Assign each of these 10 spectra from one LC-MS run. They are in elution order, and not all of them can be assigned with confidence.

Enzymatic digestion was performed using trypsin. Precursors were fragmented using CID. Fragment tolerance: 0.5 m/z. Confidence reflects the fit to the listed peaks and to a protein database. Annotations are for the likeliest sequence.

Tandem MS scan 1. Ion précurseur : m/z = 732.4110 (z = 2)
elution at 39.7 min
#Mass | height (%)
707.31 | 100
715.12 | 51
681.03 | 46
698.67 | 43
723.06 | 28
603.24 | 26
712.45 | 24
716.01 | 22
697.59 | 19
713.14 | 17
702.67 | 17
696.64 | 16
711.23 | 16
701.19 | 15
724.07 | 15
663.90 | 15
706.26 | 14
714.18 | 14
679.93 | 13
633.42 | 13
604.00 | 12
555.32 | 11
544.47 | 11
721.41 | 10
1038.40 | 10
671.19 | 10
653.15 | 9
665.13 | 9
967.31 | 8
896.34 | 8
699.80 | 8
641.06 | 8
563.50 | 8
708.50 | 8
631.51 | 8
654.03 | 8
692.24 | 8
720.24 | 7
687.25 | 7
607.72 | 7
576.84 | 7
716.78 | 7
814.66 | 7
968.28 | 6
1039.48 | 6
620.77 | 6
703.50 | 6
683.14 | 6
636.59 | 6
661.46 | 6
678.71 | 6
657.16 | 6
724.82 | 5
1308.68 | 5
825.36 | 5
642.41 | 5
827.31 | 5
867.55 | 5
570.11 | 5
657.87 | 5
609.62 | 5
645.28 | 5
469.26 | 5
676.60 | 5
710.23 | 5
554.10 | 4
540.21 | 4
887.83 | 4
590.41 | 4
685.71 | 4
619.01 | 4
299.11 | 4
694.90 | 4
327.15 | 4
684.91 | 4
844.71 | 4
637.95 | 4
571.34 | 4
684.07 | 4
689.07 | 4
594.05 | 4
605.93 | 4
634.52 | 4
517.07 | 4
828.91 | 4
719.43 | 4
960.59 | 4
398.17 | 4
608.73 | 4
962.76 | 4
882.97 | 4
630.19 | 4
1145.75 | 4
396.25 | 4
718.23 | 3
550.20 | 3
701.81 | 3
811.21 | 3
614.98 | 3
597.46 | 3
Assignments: 299.11 a4, 327.15 b4, 469.26 a6, 633.42 y12^2+, 712.45 y5, 825.36 y6, 896.34 y7, 960.59 b11, 967.31 y8, 968.28 y8 iso1, 1038.40 y9, 1039.48 y9 iso1, 1145.75 b12, 1308.68 b13
Rank 1: VVAGVAAALAHK(cam)YH
Probability correct: 0.20
Next best: VVAGVAAALAH(cam)KYH, probability 0.15
Neutral mass: 1462.807 Da

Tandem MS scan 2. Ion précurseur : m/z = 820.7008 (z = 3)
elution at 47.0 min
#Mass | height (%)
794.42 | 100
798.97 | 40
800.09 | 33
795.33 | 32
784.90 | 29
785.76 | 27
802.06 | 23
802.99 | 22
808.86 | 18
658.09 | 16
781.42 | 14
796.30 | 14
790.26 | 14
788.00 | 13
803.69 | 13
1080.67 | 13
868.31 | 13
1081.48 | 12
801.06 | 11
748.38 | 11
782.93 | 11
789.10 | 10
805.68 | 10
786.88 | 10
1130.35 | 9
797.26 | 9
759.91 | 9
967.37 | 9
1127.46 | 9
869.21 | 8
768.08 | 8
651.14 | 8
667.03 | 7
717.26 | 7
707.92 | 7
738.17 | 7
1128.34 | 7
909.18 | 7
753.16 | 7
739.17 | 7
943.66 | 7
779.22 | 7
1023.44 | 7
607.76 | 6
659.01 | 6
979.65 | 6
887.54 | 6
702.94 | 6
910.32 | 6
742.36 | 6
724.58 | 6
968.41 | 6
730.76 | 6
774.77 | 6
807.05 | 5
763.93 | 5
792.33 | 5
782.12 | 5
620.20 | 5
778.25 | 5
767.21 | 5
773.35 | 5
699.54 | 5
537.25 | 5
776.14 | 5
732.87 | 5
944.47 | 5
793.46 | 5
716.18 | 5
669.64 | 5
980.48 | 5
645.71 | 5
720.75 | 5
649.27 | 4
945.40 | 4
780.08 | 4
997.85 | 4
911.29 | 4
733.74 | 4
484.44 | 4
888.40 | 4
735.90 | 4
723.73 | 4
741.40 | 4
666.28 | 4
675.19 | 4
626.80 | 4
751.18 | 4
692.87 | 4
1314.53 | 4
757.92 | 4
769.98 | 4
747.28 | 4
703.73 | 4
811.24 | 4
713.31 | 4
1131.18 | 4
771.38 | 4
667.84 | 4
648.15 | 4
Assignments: 759.91 y12^2+, 868.31 y7, 869.21 y7 iso1, 967.37 y8, 968.41 y8 iso1, 1080.67 y18^2+, 1127.46 y9, 1128.34 y9 iso1, 1130.35 y19^2+
Rank 1: EAVDSALRVNNYC(cam)VDC(cam)EETSK at M+1
Probability correct: 0.98
Matched intensity: 9%
Neutral mass: 2459.081 Da (M+1 peak)

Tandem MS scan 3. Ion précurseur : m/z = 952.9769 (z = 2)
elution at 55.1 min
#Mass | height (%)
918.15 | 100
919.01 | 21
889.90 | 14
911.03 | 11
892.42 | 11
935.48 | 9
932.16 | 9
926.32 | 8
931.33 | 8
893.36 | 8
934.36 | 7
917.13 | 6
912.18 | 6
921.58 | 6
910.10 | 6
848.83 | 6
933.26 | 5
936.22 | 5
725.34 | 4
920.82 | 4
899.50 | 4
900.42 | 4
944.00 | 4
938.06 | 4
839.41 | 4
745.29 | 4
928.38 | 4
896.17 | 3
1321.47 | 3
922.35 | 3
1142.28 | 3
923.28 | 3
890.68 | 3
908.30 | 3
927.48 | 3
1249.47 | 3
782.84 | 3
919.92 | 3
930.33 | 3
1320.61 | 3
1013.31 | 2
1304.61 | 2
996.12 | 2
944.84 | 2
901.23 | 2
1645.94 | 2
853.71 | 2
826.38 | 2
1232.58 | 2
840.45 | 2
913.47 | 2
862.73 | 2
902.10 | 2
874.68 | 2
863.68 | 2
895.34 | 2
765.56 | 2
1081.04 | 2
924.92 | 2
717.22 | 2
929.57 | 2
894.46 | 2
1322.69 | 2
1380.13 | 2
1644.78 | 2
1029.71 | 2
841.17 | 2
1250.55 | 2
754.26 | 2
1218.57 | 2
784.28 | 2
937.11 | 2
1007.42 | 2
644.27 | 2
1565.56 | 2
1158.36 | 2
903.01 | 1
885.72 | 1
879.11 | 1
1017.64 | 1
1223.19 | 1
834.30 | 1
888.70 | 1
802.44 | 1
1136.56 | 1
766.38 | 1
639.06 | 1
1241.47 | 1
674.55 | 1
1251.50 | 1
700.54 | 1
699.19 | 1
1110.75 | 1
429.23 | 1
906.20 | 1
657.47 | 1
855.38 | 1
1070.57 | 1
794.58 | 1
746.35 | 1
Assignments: none
Rank 1: unassigned
Neutral mass: 1903.939 Da

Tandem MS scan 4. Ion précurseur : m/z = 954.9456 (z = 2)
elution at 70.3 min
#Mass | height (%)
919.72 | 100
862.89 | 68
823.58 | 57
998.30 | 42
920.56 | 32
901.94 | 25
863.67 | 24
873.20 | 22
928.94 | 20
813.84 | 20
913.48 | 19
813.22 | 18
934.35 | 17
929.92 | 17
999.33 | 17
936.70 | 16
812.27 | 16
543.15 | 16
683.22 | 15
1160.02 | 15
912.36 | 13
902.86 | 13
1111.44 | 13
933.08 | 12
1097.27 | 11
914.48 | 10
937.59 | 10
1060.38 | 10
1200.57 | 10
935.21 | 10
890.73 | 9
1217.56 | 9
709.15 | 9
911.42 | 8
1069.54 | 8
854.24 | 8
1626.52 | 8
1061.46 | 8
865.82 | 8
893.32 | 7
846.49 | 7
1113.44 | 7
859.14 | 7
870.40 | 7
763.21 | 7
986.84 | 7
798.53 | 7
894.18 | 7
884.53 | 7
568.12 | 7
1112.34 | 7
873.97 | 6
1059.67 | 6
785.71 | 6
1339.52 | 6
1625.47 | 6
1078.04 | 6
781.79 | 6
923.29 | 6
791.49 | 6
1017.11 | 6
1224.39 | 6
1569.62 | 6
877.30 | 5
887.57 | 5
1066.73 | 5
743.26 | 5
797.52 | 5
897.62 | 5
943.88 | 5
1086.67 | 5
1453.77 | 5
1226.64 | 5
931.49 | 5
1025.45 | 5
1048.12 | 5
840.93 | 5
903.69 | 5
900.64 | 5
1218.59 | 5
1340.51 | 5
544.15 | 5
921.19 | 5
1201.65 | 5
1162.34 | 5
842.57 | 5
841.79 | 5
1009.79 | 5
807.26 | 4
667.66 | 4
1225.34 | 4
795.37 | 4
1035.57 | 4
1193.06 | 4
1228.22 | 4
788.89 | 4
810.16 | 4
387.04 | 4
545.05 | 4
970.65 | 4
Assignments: 387.04 y3-H2O, 568.12 y4, 683.22 y5, 812.27 y6, 813.84 y13^2+, 862.89 y14^2+, 893.32 b9-H2O, 911.42 b9, 919.72 y15^2+, 998.30 y7, 999.33 y7 iso1, 1069.54 a10, 1111.44 y8, 1112.34 y8 iso1, 1226.64 b11, 1339.52 y10, 1340.51 y10 iso1
Rank 1: AIVGN(deam)NDLLWEDYEEK
Probability correct: 0.75
Next best: AIVGNN(deam)DLLWEDYEEK, probability 0.25
Neutral mass: 1907.877 Da

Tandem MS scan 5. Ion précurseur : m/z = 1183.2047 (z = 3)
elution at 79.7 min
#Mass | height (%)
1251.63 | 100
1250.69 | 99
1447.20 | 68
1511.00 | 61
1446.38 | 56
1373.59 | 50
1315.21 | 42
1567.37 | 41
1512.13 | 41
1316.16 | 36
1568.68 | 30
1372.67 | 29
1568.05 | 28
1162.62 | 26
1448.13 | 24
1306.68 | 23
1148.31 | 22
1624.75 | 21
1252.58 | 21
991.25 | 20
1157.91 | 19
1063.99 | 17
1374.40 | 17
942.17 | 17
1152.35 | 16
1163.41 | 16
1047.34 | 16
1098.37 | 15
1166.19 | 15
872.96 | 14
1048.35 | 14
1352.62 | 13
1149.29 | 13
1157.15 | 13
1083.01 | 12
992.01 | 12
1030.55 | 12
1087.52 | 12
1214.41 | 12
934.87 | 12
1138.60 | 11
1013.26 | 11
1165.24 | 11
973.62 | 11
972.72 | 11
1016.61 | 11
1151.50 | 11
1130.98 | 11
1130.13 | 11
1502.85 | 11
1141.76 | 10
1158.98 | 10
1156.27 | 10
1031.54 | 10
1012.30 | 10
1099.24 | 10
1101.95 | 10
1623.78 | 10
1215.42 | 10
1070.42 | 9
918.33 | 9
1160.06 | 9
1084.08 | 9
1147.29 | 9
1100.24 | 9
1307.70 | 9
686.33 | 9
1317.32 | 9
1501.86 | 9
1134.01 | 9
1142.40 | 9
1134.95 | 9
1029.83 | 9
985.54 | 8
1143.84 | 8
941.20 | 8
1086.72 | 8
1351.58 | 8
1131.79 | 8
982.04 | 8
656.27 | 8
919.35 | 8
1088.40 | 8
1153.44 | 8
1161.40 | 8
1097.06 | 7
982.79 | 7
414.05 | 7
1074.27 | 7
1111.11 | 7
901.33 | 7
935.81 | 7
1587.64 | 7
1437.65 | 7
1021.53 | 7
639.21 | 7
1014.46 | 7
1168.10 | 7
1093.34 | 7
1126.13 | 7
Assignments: 414.05 b3, 639.21 b5-NH3, 656.27 b5, 686.33 y6-H2O or y11^2+, 872.96 y14^2+, 901.33 b7-NH3, 918.33 b7, 972.72 y16^2+, 982.04 b16^2+, 1047.34 b8, 1048.35 b8 iso1, 1083.01 y27^3+, 1151.50 y19^2+, 1214.41 y10, 1215.42 y10 iso1, 1250.69 y21^2+, 1315.21 y22^2+, 1352.62 y11-H2O, 1372.67 y23^2+, 1446.38 y24^2+, 1511.00 y25^2+, 1567.37 y26^2+, 1623.78 y27^2+
Rank 1: WNILEFDEPTENDAQC(cam)LTRPYYSDVDVTR at M+1
Probability correct: 0.45
Next best: WN(deam)ILEFDEPTENDAQC(cam)LTRPYYSDVDVTR, probability 0.30
Neutral mass: 3546.592 Da (M+1 peak)

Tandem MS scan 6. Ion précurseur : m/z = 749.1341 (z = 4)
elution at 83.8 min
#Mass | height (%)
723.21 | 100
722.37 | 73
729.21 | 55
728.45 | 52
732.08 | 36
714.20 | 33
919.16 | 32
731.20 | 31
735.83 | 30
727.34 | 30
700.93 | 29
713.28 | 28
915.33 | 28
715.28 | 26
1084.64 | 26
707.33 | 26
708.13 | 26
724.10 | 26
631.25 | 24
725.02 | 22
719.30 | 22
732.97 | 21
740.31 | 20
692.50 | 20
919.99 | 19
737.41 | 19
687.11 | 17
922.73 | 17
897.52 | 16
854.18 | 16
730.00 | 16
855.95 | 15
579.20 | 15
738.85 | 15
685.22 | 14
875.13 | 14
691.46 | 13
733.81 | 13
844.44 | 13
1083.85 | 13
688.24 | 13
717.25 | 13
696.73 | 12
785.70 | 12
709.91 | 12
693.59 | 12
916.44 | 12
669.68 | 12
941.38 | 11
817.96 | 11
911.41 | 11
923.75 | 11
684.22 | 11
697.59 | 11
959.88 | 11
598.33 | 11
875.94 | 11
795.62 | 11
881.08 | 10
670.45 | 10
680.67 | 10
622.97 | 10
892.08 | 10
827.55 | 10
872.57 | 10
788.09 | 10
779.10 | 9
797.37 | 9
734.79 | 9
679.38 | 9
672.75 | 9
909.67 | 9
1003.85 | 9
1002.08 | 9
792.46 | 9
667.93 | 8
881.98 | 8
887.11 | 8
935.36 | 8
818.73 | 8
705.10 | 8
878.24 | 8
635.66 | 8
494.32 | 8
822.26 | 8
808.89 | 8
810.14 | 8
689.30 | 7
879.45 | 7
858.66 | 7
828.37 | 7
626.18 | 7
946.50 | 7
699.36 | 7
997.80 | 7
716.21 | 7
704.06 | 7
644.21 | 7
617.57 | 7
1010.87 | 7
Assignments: none
Rank 1: unidentified
Neutral mass: 2992.507 Da

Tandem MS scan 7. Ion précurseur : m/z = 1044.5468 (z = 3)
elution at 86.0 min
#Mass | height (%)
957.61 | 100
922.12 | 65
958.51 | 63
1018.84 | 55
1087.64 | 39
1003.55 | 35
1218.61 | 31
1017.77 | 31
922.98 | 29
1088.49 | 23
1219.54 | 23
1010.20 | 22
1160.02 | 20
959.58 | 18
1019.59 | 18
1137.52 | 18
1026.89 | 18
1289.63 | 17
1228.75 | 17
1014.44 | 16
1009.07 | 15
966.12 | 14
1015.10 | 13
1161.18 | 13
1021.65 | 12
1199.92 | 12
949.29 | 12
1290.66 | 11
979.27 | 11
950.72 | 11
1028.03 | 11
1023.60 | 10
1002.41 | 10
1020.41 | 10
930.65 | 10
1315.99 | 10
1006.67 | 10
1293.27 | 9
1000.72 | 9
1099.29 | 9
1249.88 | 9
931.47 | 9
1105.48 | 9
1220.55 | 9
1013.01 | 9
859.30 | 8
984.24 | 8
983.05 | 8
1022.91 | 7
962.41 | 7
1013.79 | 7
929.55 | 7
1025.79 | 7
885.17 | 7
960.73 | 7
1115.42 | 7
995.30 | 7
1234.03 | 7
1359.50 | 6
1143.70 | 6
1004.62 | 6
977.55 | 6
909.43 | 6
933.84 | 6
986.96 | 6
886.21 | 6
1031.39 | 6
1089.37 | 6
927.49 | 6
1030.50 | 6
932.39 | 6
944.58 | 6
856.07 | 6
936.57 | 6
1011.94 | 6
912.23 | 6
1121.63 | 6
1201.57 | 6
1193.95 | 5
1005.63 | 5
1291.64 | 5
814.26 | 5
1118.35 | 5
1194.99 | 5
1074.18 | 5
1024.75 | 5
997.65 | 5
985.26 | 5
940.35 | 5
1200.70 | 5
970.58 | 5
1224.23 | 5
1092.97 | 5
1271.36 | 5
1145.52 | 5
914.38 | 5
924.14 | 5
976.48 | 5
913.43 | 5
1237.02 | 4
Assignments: 859.30 b8, 922.12 y16^2+, 957.61 y17^2+, 1009.07 b19^2+, 1014.44 y8, 1087.64 y19^2+, 1105.48 b10, 1218.61 b11, 1219.54 b11 iso1, 1289.63 b12, 1290.66 b12 iso1, 1315.99 y23^2+
Rank 1: TAELSPFIVFIAPTDQGTQTE(cam)ALQQLQK
Probability correct: 0.20
Next best: TAELSPFIVFIAPTDQGTQTEALQQLQK(cam), probability 0.10
Neutral mass: 3130.619 Da

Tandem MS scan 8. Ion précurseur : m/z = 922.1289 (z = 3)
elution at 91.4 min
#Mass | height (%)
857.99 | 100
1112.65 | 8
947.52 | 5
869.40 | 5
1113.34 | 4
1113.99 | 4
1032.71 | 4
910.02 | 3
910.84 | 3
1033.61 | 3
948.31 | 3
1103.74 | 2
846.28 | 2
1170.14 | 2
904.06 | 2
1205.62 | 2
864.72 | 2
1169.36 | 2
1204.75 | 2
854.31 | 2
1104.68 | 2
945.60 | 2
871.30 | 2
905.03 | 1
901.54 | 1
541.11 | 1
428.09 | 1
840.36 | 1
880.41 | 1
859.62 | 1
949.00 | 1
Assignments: 947.52 y16^2+, 1032.71 y18^2+, 1103.74 y19-H2O^2+, 1112.65 y19^2+
Rank 1: DLQAIC(cam)GLSC(cam)DELSSM(cam)VLELKGLR
Probability correct: 0.15
Next best: DLQAIC(cam)GLSC(cam)D(cam)ELSSMVLELKGLR, probability 0.05; DLQAIC(cam)GLSC(cam)DELSSMVLELK(cam)GLR, probability 0.05; DLQAIC(cam)GLSC(cam)DELSSMVLE(cam)LKGLR, probability 0.05
Neutral mass: 2763.365 Da

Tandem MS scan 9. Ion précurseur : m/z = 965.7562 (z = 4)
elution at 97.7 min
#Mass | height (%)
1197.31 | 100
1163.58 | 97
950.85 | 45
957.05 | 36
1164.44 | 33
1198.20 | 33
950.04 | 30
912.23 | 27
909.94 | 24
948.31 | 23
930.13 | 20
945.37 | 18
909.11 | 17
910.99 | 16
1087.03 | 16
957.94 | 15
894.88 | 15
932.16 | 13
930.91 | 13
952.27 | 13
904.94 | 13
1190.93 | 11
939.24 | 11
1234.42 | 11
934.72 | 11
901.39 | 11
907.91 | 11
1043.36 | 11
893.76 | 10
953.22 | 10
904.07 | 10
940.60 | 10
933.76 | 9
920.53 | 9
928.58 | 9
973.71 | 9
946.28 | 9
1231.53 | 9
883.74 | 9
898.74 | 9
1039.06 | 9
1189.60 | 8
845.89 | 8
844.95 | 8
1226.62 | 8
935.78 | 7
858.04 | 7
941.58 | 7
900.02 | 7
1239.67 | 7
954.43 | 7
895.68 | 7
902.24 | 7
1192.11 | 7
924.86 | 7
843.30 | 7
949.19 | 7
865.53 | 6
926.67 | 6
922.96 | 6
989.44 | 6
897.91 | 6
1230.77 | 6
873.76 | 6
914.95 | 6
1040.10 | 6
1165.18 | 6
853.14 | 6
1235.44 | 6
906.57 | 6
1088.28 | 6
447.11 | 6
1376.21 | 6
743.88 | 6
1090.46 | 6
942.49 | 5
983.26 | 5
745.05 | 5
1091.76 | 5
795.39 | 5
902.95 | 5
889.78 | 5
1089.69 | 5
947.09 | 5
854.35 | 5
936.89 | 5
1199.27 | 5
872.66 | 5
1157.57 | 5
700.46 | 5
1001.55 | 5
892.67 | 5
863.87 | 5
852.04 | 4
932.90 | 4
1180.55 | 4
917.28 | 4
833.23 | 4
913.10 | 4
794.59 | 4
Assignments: 930.13 y17^2+, 973.71 y18^2+, 1001.55 b18^2+, 1039.06 y19^2+, 1087.03 b20^2+, 1089.69 y20^2+, 1189.60 y22^2+, 1231.53 b23^2+
Rank 1: LTTPTYGDLNH(cam)LVSLTMSGITTSLRFPGQLNADLR
Probability correct: 0.25
Next best: (cam)-LTTPTYGDLNHLVSLTMSGITTSLRFPGQLNADLR, probability 0.10; LTTPTYGD(cam)LNHLVSLTMSGITTSLRFPGQLNADLR, probability 0.10
Neutral mass: 3858.996 Da

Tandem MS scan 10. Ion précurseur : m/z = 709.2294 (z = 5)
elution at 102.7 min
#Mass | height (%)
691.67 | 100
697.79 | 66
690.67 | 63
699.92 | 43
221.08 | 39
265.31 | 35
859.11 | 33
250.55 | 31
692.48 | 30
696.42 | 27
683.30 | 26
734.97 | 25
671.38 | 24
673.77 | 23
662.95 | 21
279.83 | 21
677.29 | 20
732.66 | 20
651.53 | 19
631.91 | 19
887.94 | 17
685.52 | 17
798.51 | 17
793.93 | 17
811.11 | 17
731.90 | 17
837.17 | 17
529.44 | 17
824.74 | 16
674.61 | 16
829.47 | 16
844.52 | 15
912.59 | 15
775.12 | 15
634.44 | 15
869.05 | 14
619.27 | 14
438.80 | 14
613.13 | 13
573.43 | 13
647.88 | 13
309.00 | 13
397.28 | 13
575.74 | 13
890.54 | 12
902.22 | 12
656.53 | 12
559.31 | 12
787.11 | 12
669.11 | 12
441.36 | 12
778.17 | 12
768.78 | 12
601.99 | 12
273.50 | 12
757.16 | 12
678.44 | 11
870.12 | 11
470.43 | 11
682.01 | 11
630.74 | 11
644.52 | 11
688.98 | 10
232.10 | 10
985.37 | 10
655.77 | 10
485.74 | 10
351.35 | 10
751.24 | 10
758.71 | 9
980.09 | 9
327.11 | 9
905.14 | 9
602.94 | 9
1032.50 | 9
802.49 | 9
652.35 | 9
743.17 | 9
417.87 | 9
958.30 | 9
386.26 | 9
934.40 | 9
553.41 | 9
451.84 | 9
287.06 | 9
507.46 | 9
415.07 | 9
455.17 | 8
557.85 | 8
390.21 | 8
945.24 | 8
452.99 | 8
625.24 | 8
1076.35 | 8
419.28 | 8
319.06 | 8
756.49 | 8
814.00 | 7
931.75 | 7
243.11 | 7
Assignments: none
Rank 1: unidentified
Neutral mass: 3541.111 Da